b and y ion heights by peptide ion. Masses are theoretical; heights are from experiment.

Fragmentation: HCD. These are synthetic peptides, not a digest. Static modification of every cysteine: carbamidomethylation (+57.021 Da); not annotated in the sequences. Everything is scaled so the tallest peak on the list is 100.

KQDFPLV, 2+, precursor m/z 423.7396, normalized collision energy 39
Mz = 118.086, y = 46, label = y1
Mz = 231.170, y = 8, label = y2
Mz = 257.161, y = 11, label = b2
Mz = 328.223, y = 3, label = y3
Mz = 372.188, y = 27, label = b3
Mz = 519.256, y = 100, label = b4
Mz = 616.309, y = 4, label = b5
Mz = 729.393, y = 3, label = b6

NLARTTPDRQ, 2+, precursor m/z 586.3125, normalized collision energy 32
Mz = 147.076, y = 13, label = y1
Mz = 228.134, y = 26, label = b2
Mz = 299.171, y = 7, label = b3
Mz = 303.178, y = 94, label = y2
Mz = 437.230, y = 8, label = y7^2+
Mz = 455.272, y = 9, label = b4
Mz = 472.749, y = 5, label = y8^2+
Mz = 513.278, y = 65, label = b9^2+
Mz = 515.257, y = 18, label = y4
Mz = 616.305, y = 15, label = y5
Mz = 657.368, y = 27, label = b6
Mz = 717.353, y = 33, label = y6
Mz = 869.448, y = 100, label = b8

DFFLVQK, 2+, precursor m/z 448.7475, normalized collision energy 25
Mz = 147.113, y = 6, label = y1
Mz = 244.166, y = 1, label = y4^2+
Mz = 263.103, y = 30, label = b2
Mz = 275.171, y = 9, label = y2
Mz = 317.700, y = 5, label = y5^2+
Mz = 374.240, y = 17, label = y3
Mz = 391.234, y = 4, label = y6^2+
Mz = 410.171, y = 9, label = b3
Mz = 487.324, y = 29, label = y4
Mz = 523.255, y = 4, label = b4
Mz = 622.324, y = 1, label = b5
Mz = 634.392, y = 100, label = y5
Mz = 781.461, y = 1, label = y6

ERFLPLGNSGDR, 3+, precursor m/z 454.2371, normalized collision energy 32
Mz = 174.087, y = 1, label = y3^2+
Mz = 175.119, y = 13, label = y1
Mz = 217.113, y = 1, label = b3^2+
Mz = 217.603, y = 1, label = y4^2+
Mz = 273.655, y = 3, label = b4^2+
Mz = 274.625, y = 1, label = y5^2+
Mz = 286.151, y = 5, label = b2
Mz = 290.146, y = 3, label = y2
Mz = 322.182, y = 12, label = b5^2+
Mz = 347.167, y = 11, label = y3
Mz = 378.724, y = 1, label = b6^2+
Mz = 407.235, y = 1, label = b7^2+
Mz = 408.204, y = 2, label = y8^2+
Mz = 433.219, y = 15, label = b3
Mz = 434.199, y = 19, label = y4
Mz = 464.256, y = 1, label = b8^2+
Mz = 507.772, y = 1, label = b9^2+
Mz = 546.303, y = 100, label = b4
Mz = 548.242, y = 15, label = y5
Mz = 605.264, y = 59, label = y6
Mz = 643.356, y = 2, label = b5
Mz = 718.348, y = 10, label = y7
Mz = 756.440, y = 6, label = b6
Mz = 813.462, y = 8, label = b7
Mz = 815.401, y = 2, label = y8
Mz = 927.505, y = 1, label = b8

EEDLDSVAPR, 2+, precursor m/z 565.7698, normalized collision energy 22
Mz = 175.119, y = 15, label = y1
Mz = 259.092, y = 32, label = b2
Mz = 272.172, y = 62, label = y2
Mz = 343.209, y = 100, label = y3
Mz = 374.119, y = 13, label = b3
Mz = 442.277, y = 39, label = y4
Mz = 529.309, y = 83, label = y5
Mz = 644.336, y = 96, label = y6
Mz = 757.420, y = 25, label = y7
Mz = 872.447, y = 52, label = y8

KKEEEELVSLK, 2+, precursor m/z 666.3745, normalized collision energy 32
Mz = 147.113, y = 70, label = y1
Mz = 257.197, y = 31, label = b2
Mz = 260.197, y = 30, label = y2
Mz = 347.229, y = 81, label = y3
Mz = 386.240, y = 9, label = b3
Mz = 387.187, y = 3, label = b6^2+
Mz = 443.729, y = 6, label = b7^2+
Mz = 446.297, y = 21, label = y4
Mz = 493.264, y = 5, label = b8^2+
Mz = 515.282, y = 6, label = b4
Mz = 536.780, y = 9, label = b9^2+
Mz = 559.381, y = 15, label = y5
Mz = 593.322, y = 6, label = b10^2+
Mz = 602.327, y = 79, label = y10^2+
Mz = 644.325, y = 7, label = b5
Mz = 688.424, y = 14, label = y6
Mz = 773.368, y = 10, label = b6
Mz = 817.467, y = 20, label = y7
Mz = 886.452, y = 21, label = b7
Mz = 946.509, y = 33, label = y8
Mz = 985.520, y = 28, label = b8
Mz = 1072.552, y = 27, label = b9
Mz = 1075.552, y = 100, label = y9
Mz = 1185.636, y = 20, label = b10
Mz = 1203.647, y = 46, label = y10

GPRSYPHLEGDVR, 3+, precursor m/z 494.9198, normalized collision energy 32
Mz = 155.081, y = 1, label = b2
Mz = 175.119, y = 13, label = y1
Mz = 274.187, y = 100, label = y2
Mz = 281.143, y = 2, label = b5^2+
Mz = 311.183, y = 1, label = b3
Mz = 329.669, y = 24, label = b6^2+
Mz = 344.685, y = 1, label = y6^2+
Mz = 398.198, y = 59, label = b7^2+
Mz = 413.214, y = 2, label = y7^2+
Mz = 446.236, y = 12, label = y4
Mz = 454.741, y = 15, label = b8^2+
Mz = 461.741, y = 3, label = y8^2+
Mz = 519.262, y = 10, label = b9^2+
Mz = 543.272, y = 1, label = y9^2+
Mz = 547.773, y = 4, label = b10^2+
Mz = 561.278, y = 32, label = b5
Mz = 575.278, y = 36, label = y5
Mz = 586.788, y = 1, label = y10^2+
Mz = 605.286, y = 42, label = b11^2+
Mz = 654.820, y = 1, label = b12^2+
Mz = 658.331, y = 5, label = b6
Mz = 688.362, y = 38, label = y6
Mz = 795.390, y = 14, label = b7
Mz = 825.421, y = 7, label = y7
Mz = 908.474, y = 1, label = b8
Mz = 922.474, y = 1, label = y8